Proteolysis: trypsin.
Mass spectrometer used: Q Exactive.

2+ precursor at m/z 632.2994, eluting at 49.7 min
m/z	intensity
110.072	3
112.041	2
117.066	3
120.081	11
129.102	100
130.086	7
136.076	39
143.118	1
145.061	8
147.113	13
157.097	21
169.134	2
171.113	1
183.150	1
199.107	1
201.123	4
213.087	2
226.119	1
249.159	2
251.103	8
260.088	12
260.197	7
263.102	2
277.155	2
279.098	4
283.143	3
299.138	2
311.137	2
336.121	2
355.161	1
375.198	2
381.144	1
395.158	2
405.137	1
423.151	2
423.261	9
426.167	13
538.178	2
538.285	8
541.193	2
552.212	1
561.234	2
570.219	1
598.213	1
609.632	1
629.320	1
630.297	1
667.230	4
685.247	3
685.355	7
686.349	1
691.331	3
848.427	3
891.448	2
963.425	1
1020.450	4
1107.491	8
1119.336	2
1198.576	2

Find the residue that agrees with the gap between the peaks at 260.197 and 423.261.
A residue mass of 163.063, that of tyrosine (Y), matches the observed gap of 163.064.

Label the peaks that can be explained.
147.113	y1
260.197	y2
423.261	y3
538.285	y4
685.355	y5
848.427	y6
1107.491	y9
157.097	b2
130.086	y1-NH3
226.119	b3-H2O
283.143	b4-H2O
561.234	b6-H2O
129.102	a2
117.066	int. SG-CO
145.061	int. SG
249.159	int. YI-CO
251.103	int. DY-CO
260.088	int. SGD
263.102	int. FD
277.155	int. YI
279.098	int. DY
311.137	int. YF
336.121	int. GDY
423.151	int. SGDY
426.167	int. DYF
541.193	int. DYFD
120.081	imm F
136.076	imm Y

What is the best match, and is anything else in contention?
GVSGDYFDYIK
Match probability: 0.99

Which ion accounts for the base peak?
The identity of the m/z 129.102 peak is a2: the first 2 residues (GV), charge 1+, minus CO.